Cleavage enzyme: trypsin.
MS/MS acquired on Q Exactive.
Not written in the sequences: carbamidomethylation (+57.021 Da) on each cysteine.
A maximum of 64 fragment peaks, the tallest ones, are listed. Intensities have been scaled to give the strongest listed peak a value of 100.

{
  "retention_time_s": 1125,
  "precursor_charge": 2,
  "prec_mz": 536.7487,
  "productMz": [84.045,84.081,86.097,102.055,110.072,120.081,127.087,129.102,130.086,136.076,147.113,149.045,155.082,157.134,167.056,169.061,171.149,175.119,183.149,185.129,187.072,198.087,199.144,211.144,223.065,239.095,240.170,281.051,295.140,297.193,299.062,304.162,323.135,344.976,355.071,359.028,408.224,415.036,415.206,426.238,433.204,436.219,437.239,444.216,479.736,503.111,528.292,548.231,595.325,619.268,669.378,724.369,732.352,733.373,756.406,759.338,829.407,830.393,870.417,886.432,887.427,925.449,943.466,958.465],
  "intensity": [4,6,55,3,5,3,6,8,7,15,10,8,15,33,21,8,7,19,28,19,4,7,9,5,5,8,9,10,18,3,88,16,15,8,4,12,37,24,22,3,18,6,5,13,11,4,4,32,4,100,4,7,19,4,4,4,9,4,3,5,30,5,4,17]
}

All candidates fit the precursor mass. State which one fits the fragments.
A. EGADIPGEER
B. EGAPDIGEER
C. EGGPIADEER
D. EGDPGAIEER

Answer: C

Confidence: 0.99
Labelled peaks: 619.268 (y5), 86.097 (imm L/I), 548.231 (y4), 415.206 (y7²⁺), 175.119 (y1), 732.352 (y6), 433.204 (y3), 304.162 (y2), 323.135 (b4-H2O), 829.407 (y7), 169.061 (b2-H2O), 436.219 (b5-H2O), 886.432 (y8), 84.045 (imm E-H2O), 187.072 (b2), 102.055 (a1)